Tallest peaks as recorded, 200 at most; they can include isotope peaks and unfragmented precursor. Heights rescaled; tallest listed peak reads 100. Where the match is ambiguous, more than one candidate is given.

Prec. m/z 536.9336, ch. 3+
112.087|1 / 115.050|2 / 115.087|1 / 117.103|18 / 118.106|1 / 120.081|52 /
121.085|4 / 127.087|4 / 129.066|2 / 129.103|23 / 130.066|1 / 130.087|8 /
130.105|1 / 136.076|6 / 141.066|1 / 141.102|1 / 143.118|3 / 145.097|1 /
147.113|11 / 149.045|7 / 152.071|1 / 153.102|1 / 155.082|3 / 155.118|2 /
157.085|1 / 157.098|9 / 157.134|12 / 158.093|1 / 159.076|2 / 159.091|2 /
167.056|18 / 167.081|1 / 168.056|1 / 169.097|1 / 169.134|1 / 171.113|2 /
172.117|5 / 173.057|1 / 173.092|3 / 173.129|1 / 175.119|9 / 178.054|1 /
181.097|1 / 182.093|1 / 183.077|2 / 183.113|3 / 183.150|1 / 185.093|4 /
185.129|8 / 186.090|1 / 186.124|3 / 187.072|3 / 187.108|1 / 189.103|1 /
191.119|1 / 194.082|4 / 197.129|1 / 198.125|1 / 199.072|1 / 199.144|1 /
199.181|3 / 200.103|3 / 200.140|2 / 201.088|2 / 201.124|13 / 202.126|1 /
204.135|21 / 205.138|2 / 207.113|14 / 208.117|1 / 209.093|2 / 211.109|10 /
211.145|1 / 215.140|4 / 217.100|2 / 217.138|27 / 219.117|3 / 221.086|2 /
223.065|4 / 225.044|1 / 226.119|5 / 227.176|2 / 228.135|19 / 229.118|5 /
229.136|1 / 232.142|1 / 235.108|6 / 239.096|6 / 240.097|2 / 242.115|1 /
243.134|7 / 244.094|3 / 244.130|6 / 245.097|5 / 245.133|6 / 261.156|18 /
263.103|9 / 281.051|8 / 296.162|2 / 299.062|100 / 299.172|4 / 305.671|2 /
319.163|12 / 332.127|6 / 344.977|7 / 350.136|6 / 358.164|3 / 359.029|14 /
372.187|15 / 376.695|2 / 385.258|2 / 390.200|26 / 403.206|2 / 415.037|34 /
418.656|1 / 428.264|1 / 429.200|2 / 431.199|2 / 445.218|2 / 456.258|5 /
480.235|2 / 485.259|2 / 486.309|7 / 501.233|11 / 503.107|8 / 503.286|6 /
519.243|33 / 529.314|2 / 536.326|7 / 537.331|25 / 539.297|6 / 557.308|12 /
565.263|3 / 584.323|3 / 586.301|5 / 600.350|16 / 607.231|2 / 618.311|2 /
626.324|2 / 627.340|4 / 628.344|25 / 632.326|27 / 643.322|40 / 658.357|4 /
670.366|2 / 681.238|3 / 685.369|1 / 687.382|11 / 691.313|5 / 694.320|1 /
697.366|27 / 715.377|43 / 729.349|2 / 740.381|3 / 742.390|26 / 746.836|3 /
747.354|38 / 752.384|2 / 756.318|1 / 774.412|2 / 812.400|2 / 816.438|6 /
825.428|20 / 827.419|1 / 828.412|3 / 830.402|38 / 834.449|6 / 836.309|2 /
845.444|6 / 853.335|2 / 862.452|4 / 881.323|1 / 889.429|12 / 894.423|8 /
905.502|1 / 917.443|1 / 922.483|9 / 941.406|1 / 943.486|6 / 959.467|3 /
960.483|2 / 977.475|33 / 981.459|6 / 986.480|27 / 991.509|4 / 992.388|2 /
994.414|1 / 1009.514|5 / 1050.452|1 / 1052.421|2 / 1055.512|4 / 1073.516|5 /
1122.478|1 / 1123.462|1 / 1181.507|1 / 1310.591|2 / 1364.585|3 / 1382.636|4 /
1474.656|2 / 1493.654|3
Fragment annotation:
y1: 147.113
y2: 204.135
y3: 319.163
y4: 390.200
y5: 519.243
y6: 632.326
y7: 747.354
y8: 894.423
y9: 981.459
b4: 456.258
b5: 557.308
b6: 628.344
b7: 715.377
b8: 862.452
b9: 977.475
y1-H2O: 129.103
y1-NH3: 130.087
y2-H2O: 186.124
y2-NH3: 187.108
y4-H2O: 372.187
y5-H2O: 501.233
y7-H2O: 729.349
b2-NH3²⁺: 127.087
b5-H2O: 539.297
b6-H2O²⁺: 305.671
b7-H2O: 697.366
b9-H2O: 959.467
b9-H2O²⁺: 480.235
a4: 428.264
a5: 529.314
a6: 600.350
a7: 687.382
a8: 834.449
int(ADG): 244.094
int(SFD-H2O): 332.127
int(SFD): 350.136
int(DIE): 358.164
int(DIEA): 429.200
R-NH3 immonium: 112.087
F immonium: 120.081
F immonium M+1: 121.085
y1-H2O M+1: 130.105
y2 M+1: 205.138
Sequence: LRGETASFDIEADGK (almost certain)
Calculated monoisotopic mass: 1607.7791 Da
Matched intensity: 37%
Cleavages seen: 11 of 14
Order not shown by the fragments: L1-E4

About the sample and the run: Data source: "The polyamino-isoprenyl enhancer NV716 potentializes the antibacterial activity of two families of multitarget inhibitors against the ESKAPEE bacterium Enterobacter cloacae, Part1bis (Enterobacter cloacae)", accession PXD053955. Sample from Enterobacter cloacae. The study tests whether the membrane-permeabilizing enhancer NV716 lets oxadiazolone (OX) and cyclipostin/cyclophostin (CyC) inhibitors act on Enterobacter cloacae. It identifies their protein targets by click-chemistry activity-based protein profiling. Cultures were treated with alkyne probes iBPyneOX or CyC32yne plus NV716, or DMSO plus NV716 as the control. Biotin-clicked proteins were enriched on streptavidin and compared by label-free quantification. Sample details: strain: ATCC 23355; material: cell lysate; extract: streptavidin enrichment of click-labelled proteins. The peptides result from digestion with trypsin. Spectra were acquired on Q Exactive Plus. Where isotope peaks gave a fragment's charge, it was converted to its singly charged m/z.